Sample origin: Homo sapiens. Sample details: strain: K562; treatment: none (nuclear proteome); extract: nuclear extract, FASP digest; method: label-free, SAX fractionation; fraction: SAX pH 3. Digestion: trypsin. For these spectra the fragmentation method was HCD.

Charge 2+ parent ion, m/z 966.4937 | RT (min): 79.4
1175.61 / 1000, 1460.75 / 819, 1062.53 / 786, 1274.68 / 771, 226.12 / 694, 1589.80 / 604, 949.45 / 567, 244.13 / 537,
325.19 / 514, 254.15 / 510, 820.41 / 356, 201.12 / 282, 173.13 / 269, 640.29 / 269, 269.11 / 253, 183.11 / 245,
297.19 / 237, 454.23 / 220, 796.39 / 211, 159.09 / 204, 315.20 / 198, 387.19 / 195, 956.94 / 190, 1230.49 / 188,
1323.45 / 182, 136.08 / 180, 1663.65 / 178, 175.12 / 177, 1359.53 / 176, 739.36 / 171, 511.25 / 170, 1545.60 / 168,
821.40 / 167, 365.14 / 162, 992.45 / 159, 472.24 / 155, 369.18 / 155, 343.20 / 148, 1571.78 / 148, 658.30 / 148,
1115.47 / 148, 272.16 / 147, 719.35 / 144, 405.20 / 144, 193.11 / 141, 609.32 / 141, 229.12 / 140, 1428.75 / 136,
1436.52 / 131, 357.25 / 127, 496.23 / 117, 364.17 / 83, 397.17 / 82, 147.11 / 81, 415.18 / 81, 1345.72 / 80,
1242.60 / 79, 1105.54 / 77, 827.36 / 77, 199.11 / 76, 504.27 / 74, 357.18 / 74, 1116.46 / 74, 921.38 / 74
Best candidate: AATVEN[+0.9840]AVLLETNTVEEK
Probability: 99%
Modified residues: deamidation on N6 | Chemical formula: C82H138N20O33 | Mass error: -0.3 ppm | Source protein: Telomere-associated protein RIF1 (RIF1, Q5UIP0) | Protein positions: 1359-1376 | Protein's organism: Homo sapiens
Peak labels:
147.11 y1
405.20 y3
504.27 y4
719.35 y6
820.41 y7
949.45 y8
1062.53 y9
1175.61 y10
1274.68 y11
1345.72 y12
1460.75 y13
1589.80 y14
244.13 b3
343.20 b4
472.24 b5
658.30 b7
1428.75 b14
387.19 y3-H2O
1571.78 y14-H2O
226.12 b3-H2O
325.19 b4-H2O
454.23 b5-H2O
640.29 b7-H2O
739.36 b8-H2O
315.20 a4
173.13 internal TV-CO
183.11 internal TV-H2O
201.12 internal TV
229.12 internal VE
254.15 internal ATV-H2O
272.16 internal ATV
415.18 internal VEN[+0.9840]A